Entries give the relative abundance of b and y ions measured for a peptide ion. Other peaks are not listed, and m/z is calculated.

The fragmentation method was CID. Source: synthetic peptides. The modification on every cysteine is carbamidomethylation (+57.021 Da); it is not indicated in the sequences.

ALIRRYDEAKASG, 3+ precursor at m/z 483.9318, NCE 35
- (163.071, 8) <y2>
- (185.128, 2) <b2>
- (234.108, 2) <y3>
- (305.711, 4) <b5^2>
- (362.203, 3) <y4>
- (420.690, 10) <y8^2>
- (433.241, 4) <y5>
- (444.756, 100) <b7^2>
- (454.314, 5) <b4>
- (498.741, 2) <y9^2>
- (509.277, 16) <b8^2>
- (544.796, 15) <b9^2>
- (562.283, 13) <y6>
- (608.844, 50) <b10^2>
- (633.333, 1) <y11^2>
- (644.362, 32) <b11^2>
- (677.310, 1) <y7>
- (687.878, 2) <b12^2>
- (888.505, 2) <b7>

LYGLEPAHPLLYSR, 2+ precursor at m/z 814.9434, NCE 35
- (262.151, 1) <y2>
- (277.155, 1) <b2>
- (334.176, 6) <b3>
- (425.214, 4) <y3>
- (443.251, 1) <y7^2>
- (447.260, 4) <b4>
- (527.296, 2) <y9^2>
- (538.298, 5) <y4>
- (546.298, 3) <b10^2>
- (576.303, 8) <b5>
- (591.817, 2) <y10^2>
- (602.840, 2) <b11^2>
- (651.382, 3) <y5>
- (676.870, 14) <y12^2>
- (684.372, 5) <b12^2>
- (744.393, 2) <b7>
- (748.435, 46) <y6>
- (758.401, 10) <y13^2>
- (881.452, 20) <b8>
- (885.494, 14) <y7>
- (956.531, 4) <y8>
- (978.504, 2) <b9>
- (1053.584, 100) <y9>
- (1091.588, 3) <b10>
- (1182.627, 16) <y10>
- (1204.672, 6) <b11>
- (1295.711, 1) <y11>
- (1352.732, 2) <y12>
- (1367.736, 1) <b12>

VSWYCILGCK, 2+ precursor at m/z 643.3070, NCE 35
- (187.108, 1) <b2>
- (307.143, 5) <y2>
- (364.165, 45) <y3>
- (373.187, 5) <b3>
- (457.217, 1) <y7^2>
- (477.249, 19) <y4>
- (536.250, 8) <b4>
- (550.257, 100) <y8^2>
- (590.333, 11) <y5>
- (593.773, 9) <y9^2>
- (696.281, 3) <b5>
- (750.364, 45) <y6>
- (809.365, 7) <b6>
- (913.427, 45) <y7>
- (922.449, 29) <b7>
- (979.471, 4) <b8>
- (1099.506, 22) <y8>
- (1139.501, 7) <b9>
- (1186.538, 7) <y9>

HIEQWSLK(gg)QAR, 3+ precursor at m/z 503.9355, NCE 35
- (175.119, 11) <y1>
- (246.156, 23) <y2>
- (251.150, 21) <b2>
- (254.629, 3) <b4^2>
- (308.680, 28) <y4^2>
- (347.669, 12) <b5^2>
- (365.222, 45) <y5^2>
- (374.215, 76) <y3>
- (380.193, 13) <b3>
- (391.185, 19) <b6^2>
- (408.738, 30) <y6^2>
- (447.727, 5) <b7^2>
- (508.251, 20) <b4>
- (565.807, 5) <y8^2>
- (568.796, 13) <b8^2>
- (616.353, 100) <y4>
- (630.328, 18) <y9^2>
- (632.825, 5) <b9^2>
- (668.344, 5) <b10^2>
- (686.870, 19) <y10^2>
- (694.331, 37) <b5>
- (729.437, 50) <y5>
- (781.363, 26) <b6>
- (816.469, 26) <y6>
- (894.447, 20) <b7>
- (1002.548, 3) <y7>

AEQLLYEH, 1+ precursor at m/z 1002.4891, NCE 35
- (285.119, 2) <y2>
- (329.146, 17) <b3>
- (442.230, 35) <b4>
- (448.183, 91) <y3>
- (555.314, 64) <b5>
- (561.267, 51) <y4>
- (674.351, 42) <y5>
- (718.377, 93) <b6>
- (802.409, 43) <y6>
- (847.420, 100) <b7>
- (931.452, 5) <y7>

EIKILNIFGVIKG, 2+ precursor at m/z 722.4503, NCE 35
- (204.134, 3) <y2>
- (243.134, 4) <b2>
- (317.218, 14) <y3>
- (356.224, 1) <b6^2>
- (367.234, 4) <y7^2>
- (371.229, 7) <b3>
- (416.287, 2) <y4>
- (424.255, 2) <y8^2>
- (473.308, 19) <y5>
- (480.797, 4) <y9^2>
- (484.313, 20) <b4>
- (486.300, 3) <b8^2>
- (514.811, 3) <b9^2>
- (537.340, 4) <y10^2>
- (564.345, 13) <b10^2>
- (597.397, 10) <b5>
- (601.387, 56) <y11^2>
- (620.377, 38) <y6>
- (657.929, 100) <y12^2>
- (684.934, 47) <b12^2>
- (711.440, 7) <b6>
- (733.461, 12) <y7>
- (824.524, 8) <b7>
- (847.504, 43) <y8>
- (960.588, 100) <y9>
- (971.592, 7) <b8>
- (1028.614, 5) <b9>
- (1073.672, 60) <y10>
- (1127.682, 20) <b10>
- (1201.767, 7) <y11>
- (1240.766, 31) <b11>

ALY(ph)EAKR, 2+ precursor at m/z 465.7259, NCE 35
- (175.119, 17) <y1>
- (185.128, 14) <b2>
- (303.214, 11) <y2>
- (373.665, 75) <y5^2>
- (374.251, 32) <y3>
- (378.670, 2) <b6^2>
- (428.158, 24) <b3>
- (430.207, 53) <y6^2>
- (503.294, 29) <y4>
- (557.201, 29) <b4>
- (628.238, 10) <b5>
- (746.323, 100) <y5>
- (756.333, 4) <b6>
- (859.407, 3) <y6>

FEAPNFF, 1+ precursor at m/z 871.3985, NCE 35
- (313.155, 1) <y2>
- (348.155, 2) <b3>
- (427.198, 2) <y3>
- (524.250, 100) <y4>
- (559.251, 10) <b5>
- (595.287, 51) <y5>
- (706.320, 98) <b6>

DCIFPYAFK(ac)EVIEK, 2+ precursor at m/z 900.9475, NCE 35
- (276.155, 4) <y2>
- (389.239, 18) <y3>
- (488.308, 2) <y4>
- (536.217, 14) <b4>
- (617.350, 3) <y5>
- (633.270, 6) <b5>
- (706.877, 15) <y11^2>
- (763.419, 2) <y12^2>
- (787.456, 5) <y6>
- (796.333, 2) <b6>
- (867.371, 6) <b7>
- (934.524, 11) <y7>
- (1005.562, 7) <y8>
- (1014.439, 3) <b8>
- (1168.625, 3) <y9>
- (1184.544, 3) <b9>
- (1265.678, 100) <y10>
- (1313.587, 2) <b10>
- (1412.656, 30) <b11>
- (1525.830, 7) <y12>
- (1654.782, 2) <b13>

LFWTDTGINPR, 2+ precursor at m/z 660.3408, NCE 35
- (261.160, 18) <b2>
- (272.172, 31) <y2>
- (386.215, 60) <y3>
- (447.239, 14) <b3>
- (499.299, 16) <y4>
- (530.265, 100) <y9^2>
- (548.287, 15) <b4>
- (556.320, 34) <y5>
- (603.799, 6) <y10^2>
- (764.361, 15) <b6>
- (772.395, 47) <y7>
- (821.383, 8) <b7>
- (873.442, 60) <y8>
- (934.467, 36) <b8>
- (1048.510, 20) <b9>
- (1059.522, 61) <y9>

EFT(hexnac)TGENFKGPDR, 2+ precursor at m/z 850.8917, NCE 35
- (277.118, 1) <b2>
- (360.195, 3) <y6^2>
- (387.199, 12) <y3>
- (417.217, 1) <y7^2>
- (444.220, 100) <y4>
- (481.738, 1) <y8^2>
- (510.249, 2) <y9^2>
- (560.773, 10) <y10^2>
- (572.315, 17) <y5>
- (581.245, 1) <b3>
- (629.285, 4) <b9^2>
- (706.322, 2) <b11^2>
- (712.836, 14) <y11^2>
- (719.383, 28) <y6>
- (739.314, 8) <b5>
- (763.836, 2) <b12^2>
- (786.370, 34) <y12^2>
- (833.426, 59) <y7>
- (962.469, 9) <y8>
- (982.400, 2) <b7>
- (1019.490, 28) <y9>
- (1120.538, 15) <y10>
- (1129.468, 1) <b8>
- (1257.563, 4) <b9>
- (1314.585, 2) <b10>
- (1424.665, 3) <y11>
- (1526.665, 25) <b12>

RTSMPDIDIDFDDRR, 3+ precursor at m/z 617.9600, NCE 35
- (175.119, 4) <y1>
- (223.627, 26) <y3^2>
- (258.156, 4) <b2>
- (281.141, 2) <y4^2>
- (331.220, 14) <y2>
- (344.658, 3) <b6^2>
- (345.188, 5) <b3>
- (354.675, 63) <y5^2>
- (401.200, 5) <b7^2>
- (412.188, 6) <y6^2>
- (446.247, 9) <y3>
- (458.713, 4) <b8^2>
- (468.730, 100) <y7^2>
- (476.229, 14) <b4>
- (515.255, 10) <b9^2>
- (526.244, 7) <y8^2>
- (561.274, 10) <y4>
- (573.281, 18) <b5>
- (582.786, 89) <y9^2>
- (640.299, 7) <y10^2>
- (646.303, 5) <b11^2>
- (688.308, 83) <b6>
- (703.816, 6) <b12^2>
- (708.342, 6) <y5>
- (754.346, 4) <y12^2>
- (761.330, 5) <b13^2>
- (797.862, 9) <y13^2>
- (801.392, 8) <b7>
- (823.369, 4) <y6>
- (839.380, 21) <b14^2>
- (848.386, 32) <y14^2>
- (916.419, 68) <b8>
- (936.453, 2) <y7>
- (1029.503, 2) <b9>
- (1144.530, 23) <b10>
- (1406.626, 7) <b12>
- (1521.653, 22) <b13>

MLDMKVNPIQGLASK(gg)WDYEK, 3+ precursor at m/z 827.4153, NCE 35
- (245.132, 7) <b2>
- (276.155, 7) <y2>
- (310.151, 2) <b5^2>
- (360.159, 36) <b3>
- (370.666, 11) <y5^2>
- (439.219, 37) <y3>
- (465.233, 17) <b8^2>
- (491.199, 15) <b4>
- (535.251, 20) <y7^2>
- (554.246, 40) <y4>
- (570.770, 31) <y8^2>
- (585.804, 15) <b10^2>
- (614.315, 84) <b11^2>
- (619.294, 20) <b5>
- (627.312, 42) <y9^2>
- (655.822, 48) <y10^2>
- (670.857, 33) <b12^2>
- (706.375, 31) <b13^2>
- (718.363, 37) <b6>
- (719.852, 52) <y11^2>
- (740.325, 95) <y5>
- (749.891, 30) <b14^2>
- (776.394, 26) <y12^2>
- (832.406, 28) <b7>
- (870.960, 55) <b15^2>
- (881.942, 37) <y14^2>
- (929.458, 13) <b8>
- (931.476, 22) <y15^2>
- (964.000, 34) <b16^2>
- (982.463, 37) <y6>
- (995.523, 20) <y16^2>
- (1021.514, 31) <b17^2>
- (1042.542, 41) <b9>
- (1061.043, 71) <y17^2>
- (1069.495, 100) <y7>
- (1103.045, 26) <b18^2>
- (1118.557, 81) <y18^2>
- (1140.532, 85) <y8>
- (1170.601, 23) <b10>
- (1175.099, 9) <y19^2>
- (1227.622, 18) <b11>
- (1253.616, 11) <y9>
- (1310.638, 43) <y10>
- (1340.707, 18) <b12>
- (1411.744, 10) <b13>
- (1438.696, 22) <y11>
- (1498.776, 2) <b14>
- (1861.944, 1) <y15>